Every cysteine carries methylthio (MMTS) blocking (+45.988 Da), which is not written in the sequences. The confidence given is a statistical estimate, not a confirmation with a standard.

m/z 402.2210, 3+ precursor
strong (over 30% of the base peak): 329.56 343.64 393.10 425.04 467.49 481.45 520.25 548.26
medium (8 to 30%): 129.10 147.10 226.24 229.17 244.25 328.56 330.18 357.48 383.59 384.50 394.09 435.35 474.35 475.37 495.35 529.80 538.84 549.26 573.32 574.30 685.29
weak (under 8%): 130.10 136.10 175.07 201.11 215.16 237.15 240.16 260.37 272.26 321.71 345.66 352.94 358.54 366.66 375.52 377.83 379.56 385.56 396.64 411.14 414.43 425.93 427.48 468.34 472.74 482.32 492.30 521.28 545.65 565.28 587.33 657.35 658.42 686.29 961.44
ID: RDYLHYIPK
Certainty: very high
Mods: none | Elemental formula: C57H85N15O14 | Monoisotopic mass: 1203.6400 Da | Precursor error: +0.9 ppm | Matched intensity: 63% | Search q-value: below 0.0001 | Protein match: Small ribosomal subunit protein uS17 (BEMITA_LOCUS10276, A0A9P0G110) | Protein positions: 84-92 | Protein's organism: Bemisia tabaci | Observed mass: 1203.641 Da
Interpreted peaks:
| m/z | ion |
|---|---|
| 425.04 | b6 2+ |
| 481.45 | b7 2+ |
| 343.64 | b5 2+ |
| 548.26 | b4 |
| 329.56 | y5 2+ |
| 467.49 | y7 2+ |
| 520.25 | y4 |
| 529.80 | b8 2+ |
| 244.25 | y2 |
| 147.10 | y1 |
| 129.10 | a1 or y1-H2O |
| 549.26 | b4 isotope |
| 685.29 | b5 |
| 226.24 | y2-H2O |
| 229.17 | b5 3+ |
| 272.26 | b2 |
| 521.28 | y4 isotope |
| 657.35 | y5 |
| 961.44 | b7 |
| 686.29 | b5 isotope |
| 136.10 | Imm-Y |
| 658.42 | y5 isotope |

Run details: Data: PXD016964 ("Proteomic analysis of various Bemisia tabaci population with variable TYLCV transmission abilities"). The biological material was derived from Bemisia tabaci. Sample conditions: material: whole adult insects; medium: cotton seedlings. For digestion, trypsin was used. The measurements were made on LTQ Orbitrap Velos. Expect fragment mass errors of up to 0.5 m/z.